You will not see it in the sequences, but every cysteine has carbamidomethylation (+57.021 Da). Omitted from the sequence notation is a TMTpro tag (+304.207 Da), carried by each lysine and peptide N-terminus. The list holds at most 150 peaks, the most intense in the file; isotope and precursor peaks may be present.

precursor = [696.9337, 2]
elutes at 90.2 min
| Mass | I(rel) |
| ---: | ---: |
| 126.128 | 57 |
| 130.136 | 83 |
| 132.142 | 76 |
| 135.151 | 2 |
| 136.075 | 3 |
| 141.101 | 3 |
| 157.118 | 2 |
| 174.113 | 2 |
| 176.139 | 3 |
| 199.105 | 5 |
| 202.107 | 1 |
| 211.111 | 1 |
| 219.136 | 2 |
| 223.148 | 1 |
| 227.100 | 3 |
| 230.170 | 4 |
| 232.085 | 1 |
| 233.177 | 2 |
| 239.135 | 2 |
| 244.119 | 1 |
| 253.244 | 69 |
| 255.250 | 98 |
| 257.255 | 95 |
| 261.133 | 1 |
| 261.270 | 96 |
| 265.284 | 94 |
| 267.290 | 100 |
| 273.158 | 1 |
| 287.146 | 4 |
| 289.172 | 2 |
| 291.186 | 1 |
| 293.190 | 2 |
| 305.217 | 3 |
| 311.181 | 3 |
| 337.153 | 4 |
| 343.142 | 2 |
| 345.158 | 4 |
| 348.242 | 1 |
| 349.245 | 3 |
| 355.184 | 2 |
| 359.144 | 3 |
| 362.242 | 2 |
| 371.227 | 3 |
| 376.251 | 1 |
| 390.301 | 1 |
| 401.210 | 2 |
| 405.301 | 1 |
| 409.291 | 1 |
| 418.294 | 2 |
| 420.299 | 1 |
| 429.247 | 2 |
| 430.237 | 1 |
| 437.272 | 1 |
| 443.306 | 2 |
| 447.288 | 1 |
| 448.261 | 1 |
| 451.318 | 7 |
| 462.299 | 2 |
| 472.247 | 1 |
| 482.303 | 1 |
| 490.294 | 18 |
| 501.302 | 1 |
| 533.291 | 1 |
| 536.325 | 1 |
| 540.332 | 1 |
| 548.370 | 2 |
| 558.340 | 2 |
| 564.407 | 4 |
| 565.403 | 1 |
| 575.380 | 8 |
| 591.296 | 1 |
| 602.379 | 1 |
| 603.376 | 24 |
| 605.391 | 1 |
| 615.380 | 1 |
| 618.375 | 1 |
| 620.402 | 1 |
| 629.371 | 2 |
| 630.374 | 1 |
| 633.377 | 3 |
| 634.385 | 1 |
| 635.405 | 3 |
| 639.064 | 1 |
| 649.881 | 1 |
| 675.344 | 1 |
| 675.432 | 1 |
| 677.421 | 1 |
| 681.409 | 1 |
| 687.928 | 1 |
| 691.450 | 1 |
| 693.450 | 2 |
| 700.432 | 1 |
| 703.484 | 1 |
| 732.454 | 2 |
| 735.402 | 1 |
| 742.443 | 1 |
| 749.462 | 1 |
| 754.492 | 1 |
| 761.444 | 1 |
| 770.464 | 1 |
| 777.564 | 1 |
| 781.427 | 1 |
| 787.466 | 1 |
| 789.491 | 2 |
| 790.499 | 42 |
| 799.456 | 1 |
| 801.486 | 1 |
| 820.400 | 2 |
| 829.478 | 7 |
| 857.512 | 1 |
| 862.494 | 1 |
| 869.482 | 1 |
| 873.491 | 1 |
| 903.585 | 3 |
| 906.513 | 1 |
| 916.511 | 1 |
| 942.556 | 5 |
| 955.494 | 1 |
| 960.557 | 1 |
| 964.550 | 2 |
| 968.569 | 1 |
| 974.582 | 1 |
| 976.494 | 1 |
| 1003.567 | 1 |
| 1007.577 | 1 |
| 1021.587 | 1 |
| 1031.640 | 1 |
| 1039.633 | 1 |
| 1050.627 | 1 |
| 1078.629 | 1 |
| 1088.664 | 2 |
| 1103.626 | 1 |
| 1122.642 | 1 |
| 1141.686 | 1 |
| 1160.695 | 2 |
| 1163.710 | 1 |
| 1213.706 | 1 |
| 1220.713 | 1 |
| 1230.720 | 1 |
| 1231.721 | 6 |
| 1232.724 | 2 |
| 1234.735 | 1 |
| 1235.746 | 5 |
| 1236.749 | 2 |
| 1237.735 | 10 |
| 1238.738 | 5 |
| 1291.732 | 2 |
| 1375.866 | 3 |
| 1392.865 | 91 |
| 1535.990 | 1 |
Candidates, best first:
* GQIPEIK, probability 0.90
Monoisotopic mass: 1391.8633 Da | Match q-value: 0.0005 | Precursor neutral mass: 1391.853 Da | Order not shown by the fragments: none
What each peak is: 126.128 reporter; 130.136 reporter; 132.142 reporter; 135.151 reporter; 305.217 cleaved tag; 362.242 b1; 451.318 y1; 462.299 a2; 490.294 b2; 564.407 y2; 575.380 a3; 603.376 b3; 675.432 y3-H2O; 687.928 precursor-H2O^2; 693.450 y3; 700.432 b4; 790.499 y4; 829.478 b5; 903.585 y5; 942.556 b6; 1031.640 y6; 1392.865 precursor

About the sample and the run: Sample source (organism): Cricetulus griseus. enzyme=trypsin. What were the spectra measured on? timsTOF Pro.